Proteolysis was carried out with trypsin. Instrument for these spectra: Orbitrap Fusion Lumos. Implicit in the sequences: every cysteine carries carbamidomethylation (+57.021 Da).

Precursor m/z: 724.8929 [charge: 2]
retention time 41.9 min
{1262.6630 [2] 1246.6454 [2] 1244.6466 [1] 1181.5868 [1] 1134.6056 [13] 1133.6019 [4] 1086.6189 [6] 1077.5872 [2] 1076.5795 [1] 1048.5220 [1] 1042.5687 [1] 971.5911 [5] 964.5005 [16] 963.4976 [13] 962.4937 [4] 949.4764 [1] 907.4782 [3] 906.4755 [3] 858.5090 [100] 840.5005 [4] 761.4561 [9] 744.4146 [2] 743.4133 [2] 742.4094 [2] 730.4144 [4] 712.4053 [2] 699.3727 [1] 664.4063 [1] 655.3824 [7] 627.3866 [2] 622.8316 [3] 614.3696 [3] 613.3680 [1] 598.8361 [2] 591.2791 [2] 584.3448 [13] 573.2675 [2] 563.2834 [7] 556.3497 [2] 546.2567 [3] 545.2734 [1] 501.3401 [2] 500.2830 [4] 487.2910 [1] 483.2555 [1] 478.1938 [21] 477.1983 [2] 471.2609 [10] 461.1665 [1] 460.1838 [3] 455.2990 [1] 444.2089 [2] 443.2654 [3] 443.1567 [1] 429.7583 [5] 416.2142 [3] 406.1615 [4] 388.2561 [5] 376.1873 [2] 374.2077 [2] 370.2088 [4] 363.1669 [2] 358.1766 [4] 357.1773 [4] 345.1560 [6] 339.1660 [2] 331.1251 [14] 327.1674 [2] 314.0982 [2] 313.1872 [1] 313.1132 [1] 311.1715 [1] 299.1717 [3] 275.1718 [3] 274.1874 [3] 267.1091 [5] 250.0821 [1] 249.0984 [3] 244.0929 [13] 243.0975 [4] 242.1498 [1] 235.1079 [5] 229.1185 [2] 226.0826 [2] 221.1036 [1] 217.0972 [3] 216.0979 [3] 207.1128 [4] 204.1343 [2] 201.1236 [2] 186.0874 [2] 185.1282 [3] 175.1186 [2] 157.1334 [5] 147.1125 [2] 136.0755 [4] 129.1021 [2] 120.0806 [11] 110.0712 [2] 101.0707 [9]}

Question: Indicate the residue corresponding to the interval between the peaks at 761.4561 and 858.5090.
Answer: Observed difference: 97.0529. Matching residue: proline (P). Residue mass: 97.0528.

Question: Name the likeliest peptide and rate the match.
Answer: FSQDIPPYIIAGK 99%

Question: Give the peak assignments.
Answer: 147.1125 [y1]; 204.1343 [y2]; 275.1718 [y3]; 388.2561 [y4]; 501.3401 [y5]; 664.4063 [y6]; 761.4561 [y7]; 858.5090 [y8]; 429.7583 [y8 2+]; 971.5911 [y9]; 1086.6189 [y10]; 235.1079 [b2]; 363.1669 [b3]; 478.1938 [b4]; 591.2791 [b5]; 129.1021 [y1-H2O]; 598.8361 [y11-H2O 2+]; 217.0972 [b2-H2O]; 345.1560 [b3-H2O]; 460.1838 [b4-H2O]; 461.1665 [b4-NH3]; 573.2675 [b5-H2O]; 207.1128 [a2]; 563.2834 [a5]; 157.1334 [internal IA-CO]; 185.1282 [internal IA]; 201.1236 [internal DI-CO]; 216.0979 [internal SQ]; 229.1185 [internal DI]; 242.1498 [internal IAG]; 244.0929 [internal QD]; 313.1132 [internal SQD-H2O]; 331.1251 [internal SQD]; 357.1773 [internal QDI]; 358.1766 [internal PPY]; 374.2077 [internal PYI]; 444.2089 [internal SQDI]; 471.2609 [internal IPPY]; 487.2910 [internal PYII]; 584.3448 [internal PPYII]; 655.3824 [internal PPYIIA]; 101.0707 [Imm-Q]; 120.0806 [Imm-F]; 136.0755 [Imm-Y]

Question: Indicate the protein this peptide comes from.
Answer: Acyl-[acyl-carrier-protein]--UDP-N-acetylglucosamine O-acyltransferase (CUB97_00085, A0A2M8M6J6), residues 172 to 184; it is shared, with other genes numbering 9.